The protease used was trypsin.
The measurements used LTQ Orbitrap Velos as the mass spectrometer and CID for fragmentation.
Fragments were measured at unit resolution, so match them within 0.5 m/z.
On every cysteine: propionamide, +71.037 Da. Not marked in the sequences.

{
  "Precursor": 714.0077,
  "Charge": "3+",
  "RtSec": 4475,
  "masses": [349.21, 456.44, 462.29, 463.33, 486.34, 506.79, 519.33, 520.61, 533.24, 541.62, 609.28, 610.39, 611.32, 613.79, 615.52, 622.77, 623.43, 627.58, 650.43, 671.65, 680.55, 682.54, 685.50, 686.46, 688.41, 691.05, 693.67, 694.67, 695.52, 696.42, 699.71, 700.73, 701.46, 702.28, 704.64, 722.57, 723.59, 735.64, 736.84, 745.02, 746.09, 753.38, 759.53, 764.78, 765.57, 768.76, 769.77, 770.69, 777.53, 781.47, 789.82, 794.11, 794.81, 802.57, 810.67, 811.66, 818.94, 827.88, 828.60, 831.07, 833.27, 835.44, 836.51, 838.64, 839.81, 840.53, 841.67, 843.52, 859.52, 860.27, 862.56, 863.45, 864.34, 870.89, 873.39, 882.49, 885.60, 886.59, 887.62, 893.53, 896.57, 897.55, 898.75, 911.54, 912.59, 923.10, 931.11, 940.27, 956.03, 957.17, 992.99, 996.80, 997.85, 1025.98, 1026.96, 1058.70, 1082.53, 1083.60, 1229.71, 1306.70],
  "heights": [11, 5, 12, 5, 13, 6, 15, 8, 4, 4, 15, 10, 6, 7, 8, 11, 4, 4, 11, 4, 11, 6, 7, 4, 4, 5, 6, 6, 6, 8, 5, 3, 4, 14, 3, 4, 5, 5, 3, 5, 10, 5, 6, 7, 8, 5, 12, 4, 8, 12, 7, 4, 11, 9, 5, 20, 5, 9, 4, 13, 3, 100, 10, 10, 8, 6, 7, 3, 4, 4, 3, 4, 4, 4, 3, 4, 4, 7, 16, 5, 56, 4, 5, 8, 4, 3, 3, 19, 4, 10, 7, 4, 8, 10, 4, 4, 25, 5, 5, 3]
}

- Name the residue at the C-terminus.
  Lysine, written K.

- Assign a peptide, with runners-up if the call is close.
  1) KEEVPVAGTFWDMMGLSDK (confidence 99%)

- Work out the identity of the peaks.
  349.21 → y3
456.44 → b9++
462.29 → y4
463.33 → y4 M+1
486.34 → b4
519.33 → y5
615.52 → y10++
622.77 → b11++
650.43 → y6
680.55 → b12++
682.54 → b6
746.09 → b13++
781.47 → y7
802.57 → b14-H2O++
811.66 → b14++
827.88 → y15++
831.07 → b15-H2O++
887.62 → b16-H2O++
893.53 → b9-H2O
896.57 → b16++ or y8
911.54 → b9
912.59 → b9 M+1
940.27 → b17++
997.85 → b18++ or y18-H2O++
1058.70 → b10
1082.53 → y9
1083.60 → y9 M+1

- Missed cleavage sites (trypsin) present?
  1, after K1.